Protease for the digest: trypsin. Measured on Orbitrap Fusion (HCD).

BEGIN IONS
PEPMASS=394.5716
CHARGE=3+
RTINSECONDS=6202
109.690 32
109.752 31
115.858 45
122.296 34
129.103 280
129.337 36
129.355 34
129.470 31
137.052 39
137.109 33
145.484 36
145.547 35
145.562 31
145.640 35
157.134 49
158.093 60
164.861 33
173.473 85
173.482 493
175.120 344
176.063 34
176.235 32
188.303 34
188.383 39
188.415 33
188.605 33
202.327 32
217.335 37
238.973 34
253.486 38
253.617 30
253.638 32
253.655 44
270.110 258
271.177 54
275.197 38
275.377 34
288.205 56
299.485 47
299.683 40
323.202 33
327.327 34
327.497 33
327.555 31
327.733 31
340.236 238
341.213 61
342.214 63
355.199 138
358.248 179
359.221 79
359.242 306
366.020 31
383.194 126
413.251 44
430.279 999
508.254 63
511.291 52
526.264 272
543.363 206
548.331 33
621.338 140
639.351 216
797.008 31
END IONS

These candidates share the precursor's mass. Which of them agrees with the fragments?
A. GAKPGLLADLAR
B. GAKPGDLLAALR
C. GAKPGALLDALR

GAKPGDLLAALR, choice B. b and y ions with a match: 2 for A, 7 for B and 3 for C.

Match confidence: confident, 99%
Marked peaks: y1-NH3 = 158.09; y1 = 175.12; PGD internal = 270.11; y2-NH3 = 271.18; y2 = 288.21; y3-NH3 = 342.21; y3 = 359.24; PGDL internal = 383.19; y4-NH3 = 413.25; y4 = 430.28; b6-H2O = 508.25; b6 = 526.26; y5 = 543.36; b7-H2O = 621.34; b7 = 639.35